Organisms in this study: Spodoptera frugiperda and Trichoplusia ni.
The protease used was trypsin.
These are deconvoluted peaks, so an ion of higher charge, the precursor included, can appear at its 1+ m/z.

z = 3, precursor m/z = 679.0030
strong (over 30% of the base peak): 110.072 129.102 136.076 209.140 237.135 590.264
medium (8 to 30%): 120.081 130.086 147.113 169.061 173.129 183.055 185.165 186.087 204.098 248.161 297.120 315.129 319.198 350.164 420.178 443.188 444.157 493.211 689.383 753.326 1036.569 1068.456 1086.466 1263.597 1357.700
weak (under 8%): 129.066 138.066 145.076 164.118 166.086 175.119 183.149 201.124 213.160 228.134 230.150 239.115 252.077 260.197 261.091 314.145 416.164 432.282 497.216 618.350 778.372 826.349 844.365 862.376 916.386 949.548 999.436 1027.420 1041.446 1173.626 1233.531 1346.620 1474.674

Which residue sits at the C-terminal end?
Residue: lysine (K).

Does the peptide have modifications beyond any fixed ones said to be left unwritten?
No, none.

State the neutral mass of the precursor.
Mass (neutral) 2033.987 Da, computed as (m/z − 1.00728) × 3.

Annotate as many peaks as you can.
147.113 → y1 +K
248.161 → y2 +T
319.198 → y3 +A
432.282 → y4 +L
618.350 → y6 +GE
689.383 → y7 +A
1036.569 → y10 +SFL
1173.626 → y11 +H
237.135 → b2 +HV
497.216 → b4 +ME
862.376 → b7 +YTT
999.436 → b8 +H
1086.466 → b9 +S
1233.531 → b10 +F
1346.620 → b11 +L
1474.674 → b13 +AG
129.102 → y1-H2O
130.086 → y1-NH3
230.150 → y2-H2O
1357.700 → y13-H2O
350.164 → b3-H2O
844.365 → b7-H2O
1068.456 → b9-H2O
209.140 → a2
129.066 → internal AG
239.115 → internal TH
261.091 → internal ME
110.072 → immonium H
120.081 → immonium F
136.076 → immonium Y

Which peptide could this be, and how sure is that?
{"HVMEYTTHSFLAGELATK": "99%"}

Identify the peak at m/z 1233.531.
At m/z 1233.531: b10, corresponding to the first 10 residues (HVMEYTTHSF), charge 1+.

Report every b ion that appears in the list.
b2, b4, b7, b8, b9, b10, b11 and b13.

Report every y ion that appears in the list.
y1, y2, y3, y4, y6, y7, y10 and y11.

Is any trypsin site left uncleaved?
There are none.